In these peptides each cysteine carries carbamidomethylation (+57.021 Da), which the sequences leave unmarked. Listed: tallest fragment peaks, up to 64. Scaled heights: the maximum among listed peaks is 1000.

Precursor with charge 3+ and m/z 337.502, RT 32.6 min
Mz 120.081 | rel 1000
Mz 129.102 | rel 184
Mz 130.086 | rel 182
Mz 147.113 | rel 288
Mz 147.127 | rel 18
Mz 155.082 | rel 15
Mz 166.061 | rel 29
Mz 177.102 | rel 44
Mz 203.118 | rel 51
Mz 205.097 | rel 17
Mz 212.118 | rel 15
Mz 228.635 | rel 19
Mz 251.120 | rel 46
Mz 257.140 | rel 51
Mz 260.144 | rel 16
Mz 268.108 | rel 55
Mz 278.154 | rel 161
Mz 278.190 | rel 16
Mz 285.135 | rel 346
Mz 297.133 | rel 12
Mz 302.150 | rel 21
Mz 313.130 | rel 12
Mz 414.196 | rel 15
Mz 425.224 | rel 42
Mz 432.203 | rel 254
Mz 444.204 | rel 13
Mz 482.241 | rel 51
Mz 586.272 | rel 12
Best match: FHFPGFMK [almost certain]
Modified residues: none | Elemental formula: C51H67N11O9S | Calculated monoisotopic mass: 1009.4844 Da | Residues the ladder does not order: F1-H2
Explained peaks: 147.113 = y1, 278.154 = y2, 425.224 = y3, 482.241 = y4, 285.135 = b2, 432.203 = b3, 586.272 = b5, 129.102 = y1-H2O, 130.086 = y1-NH3, 260.144 = y2-H2O, 414.196 = b3-H2O, 257.140 = a2, 155.082 = internal PG, 177.102 = internal GF-CO, 205.097 = internal GF, 302.150 = internal FPG, 120.081 = Imm-F

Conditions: The peptides result from digestion with trypsin. Fragmentation was carried out by HCD, with Q Exactive HF as the instrument.